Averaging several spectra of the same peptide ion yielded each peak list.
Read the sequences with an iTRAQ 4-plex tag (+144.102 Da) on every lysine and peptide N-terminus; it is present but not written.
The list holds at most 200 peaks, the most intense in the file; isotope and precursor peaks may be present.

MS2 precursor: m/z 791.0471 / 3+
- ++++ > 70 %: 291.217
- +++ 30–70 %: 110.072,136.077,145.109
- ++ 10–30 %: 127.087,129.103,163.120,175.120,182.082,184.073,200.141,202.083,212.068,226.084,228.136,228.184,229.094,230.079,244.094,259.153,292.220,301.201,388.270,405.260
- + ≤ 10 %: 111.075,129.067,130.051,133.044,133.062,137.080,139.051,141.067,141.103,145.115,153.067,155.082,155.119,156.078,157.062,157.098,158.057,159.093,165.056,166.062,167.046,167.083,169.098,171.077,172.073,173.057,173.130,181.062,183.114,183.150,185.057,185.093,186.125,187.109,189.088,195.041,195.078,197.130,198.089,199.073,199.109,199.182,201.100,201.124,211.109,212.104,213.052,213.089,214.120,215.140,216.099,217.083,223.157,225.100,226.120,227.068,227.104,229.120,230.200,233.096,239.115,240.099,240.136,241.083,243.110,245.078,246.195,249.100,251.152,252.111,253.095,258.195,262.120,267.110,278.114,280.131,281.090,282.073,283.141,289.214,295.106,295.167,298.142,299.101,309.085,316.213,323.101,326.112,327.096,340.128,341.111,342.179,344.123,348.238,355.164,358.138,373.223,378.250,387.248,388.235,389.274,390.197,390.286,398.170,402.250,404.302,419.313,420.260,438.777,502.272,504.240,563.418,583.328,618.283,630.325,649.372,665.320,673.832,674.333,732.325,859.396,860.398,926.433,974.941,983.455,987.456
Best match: IDEQNDQIIS(+79.97)DNLSSSPK - more likely than not, 75%; alternatively IDEQNDQIISDNLS(+79.97)SSPK - less likely, 5%
The fragments leave the site open.
Fragment annotation for the leading candidate:
291.217,y1
388.270,y2
649.372,y5
258.195,b1
373.223,b2
502.272,b3
630.325,b4
859.396,b6
987.456,b7
186.125,y2-NH3 2+
926.433,y15-H2O 2+
230.200,a1
145.109,whole tag
292.220,y1 isotope
389.274,y2 isotope
860.398,b6 isotope

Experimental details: Organism of origin: Plasmodium falciparum. Peptide fragmentation: HCD.